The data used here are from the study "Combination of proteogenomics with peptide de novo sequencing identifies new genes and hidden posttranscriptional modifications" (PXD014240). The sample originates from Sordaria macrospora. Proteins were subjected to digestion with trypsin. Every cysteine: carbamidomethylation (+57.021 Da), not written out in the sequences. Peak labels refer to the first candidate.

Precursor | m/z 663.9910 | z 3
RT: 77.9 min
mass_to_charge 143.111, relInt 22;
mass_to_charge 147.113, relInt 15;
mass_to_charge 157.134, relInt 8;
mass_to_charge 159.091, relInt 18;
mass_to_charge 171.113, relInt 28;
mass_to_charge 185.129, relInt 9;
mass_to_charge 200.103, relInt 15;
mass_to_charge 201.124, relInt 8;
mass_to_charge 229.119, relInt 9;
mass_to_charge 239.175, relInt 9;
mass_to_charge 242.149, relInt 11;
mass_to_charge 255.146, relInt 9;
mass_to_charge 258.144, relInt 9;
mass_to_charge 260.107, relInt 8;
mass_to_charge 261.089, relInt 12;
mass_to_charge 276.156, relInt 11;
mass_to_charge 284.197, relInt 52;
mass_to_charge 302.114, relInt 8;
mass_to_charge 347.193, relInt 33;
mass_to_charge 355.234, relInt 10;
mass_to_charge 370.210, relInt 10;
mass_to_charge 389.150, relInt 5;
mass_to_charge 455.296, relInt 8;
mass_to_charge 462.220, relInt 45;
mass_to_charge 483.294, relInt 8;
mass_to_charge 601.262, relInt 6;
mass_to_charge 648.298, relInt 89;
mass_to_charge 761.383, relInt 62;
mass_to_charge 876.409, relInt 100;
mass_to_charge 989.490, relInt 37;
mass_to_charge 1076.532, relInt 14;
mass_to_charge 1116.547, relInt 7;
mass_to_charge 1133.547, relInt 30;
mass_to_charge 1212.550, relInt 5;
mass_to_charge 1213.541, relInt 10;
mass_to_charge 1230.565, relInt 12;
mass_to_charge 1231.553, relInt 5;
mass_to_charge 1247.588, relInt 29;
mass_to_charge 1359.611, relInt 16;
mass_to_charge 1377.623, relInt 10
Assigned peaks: 147.113: y1 | 276.156: y2 | 347.193: y3 | 462.220: y4 | 648.298: y5 | 761.383: y6 | 876.409: y7 | 989.490: y8 | 1076.532: y9 | 1133.547: y10 | 1247.588: y11 | 171.113: b2 | 284.197: b3 | 355.234: b4 | 483.294: b6 | 258.144: y2-H2O | 1230.565: y11-NH3 | 1359.611: y12-NH3 | 1212.550: b13-NH3 | 455.296: a6 | 157.134: internal-IA-CO | 185.129: internal-IA | 200.103: internal-AGA | 201.124: internal-SL | 229.119: internal-LD | 242.149: internal-IAG | 260.107: internal-GAM | 261.089: internal-ME | 302.114: internal-WD | 389.150: internal-GAME | 159.091: W immonium
Possible sequences: {"GIIAGAMENGSLDLWDAEK": "almost certain"}
Mods: none | Monoisotopic mass: 1988.9513 Da | Precursor error: -0.1 ppm | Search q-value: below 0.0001 | Observed mass: 1988.951 Da | Residues whose order the peaks leave open: G1-I2, G5-A6, M7-E8